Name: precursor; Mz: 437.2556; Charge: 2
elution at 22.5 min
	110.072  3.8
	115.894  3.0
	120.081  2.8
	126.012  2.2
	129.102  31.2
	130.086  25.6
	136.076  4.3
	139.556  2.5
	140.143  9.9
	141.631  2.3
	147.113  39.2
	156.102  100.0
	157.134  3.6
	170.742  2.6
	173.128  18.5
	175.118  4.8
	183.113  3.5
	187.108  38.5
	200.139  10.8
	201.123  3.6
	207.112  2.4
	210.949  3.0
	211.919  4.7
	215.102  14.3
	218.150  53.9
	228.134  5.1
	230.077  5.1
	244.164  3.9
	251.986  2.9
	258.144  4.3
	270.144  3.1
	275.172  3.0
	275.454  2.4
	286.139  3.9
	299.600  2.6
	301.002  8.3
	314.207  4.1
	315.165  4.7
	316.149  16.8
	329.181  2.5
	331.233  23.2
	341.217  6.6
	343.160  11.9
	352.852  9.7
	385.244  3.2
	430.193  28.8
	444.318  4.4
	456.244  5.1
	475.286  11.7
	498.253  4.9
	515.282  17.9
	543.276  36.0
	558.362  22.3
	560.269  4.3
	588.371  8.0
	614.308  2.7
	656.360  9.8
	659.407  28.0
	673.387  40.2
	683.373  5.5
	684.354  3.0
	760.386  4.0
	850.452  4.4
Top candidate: K(+72.02)DNIIAK
Match confidence: 90%
Also possible: none
Mods: lactylation on K1 | Precursor mass error: -0.1 ppm | Share of listed intensity explained: 55% | Bonds covered: 6 of 6 | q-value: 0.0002 | Order not shown by the fragments: none
Interpreted peaks:
129.102 → y1-H2O+
130.086 → y1-NH3+
147.113 → y1+
173.128 → a1+
200.139 → y2-H2O+
201.123 → y2-NH3+
218.150 → y2+
228.134 → int NI
230.077 → int DN
314.207 → y3-NH3+
316.149 → b2+
331.233 → y3+
341.217 → int NII
343.160 → int DNI
430.193 → b3+
444.318 → y4+
456.244 → int DNII
515.282 → a4+
543.276 → b4+
558.362 → y5+
656.360 → b5+
673.387 → y6+

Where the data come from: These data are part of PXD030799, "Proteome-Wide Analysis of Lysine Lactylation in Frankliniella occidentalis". The sample originates from Frankliniella sp. BIOUG14947-G11. Conditions of this sample: material: whole insect; extract: anti-lactyllysine immunoaffinity enrichment. The proteins had been digested by trypsin. Instrument and fragmentation method: Q Exactive HF, HCD.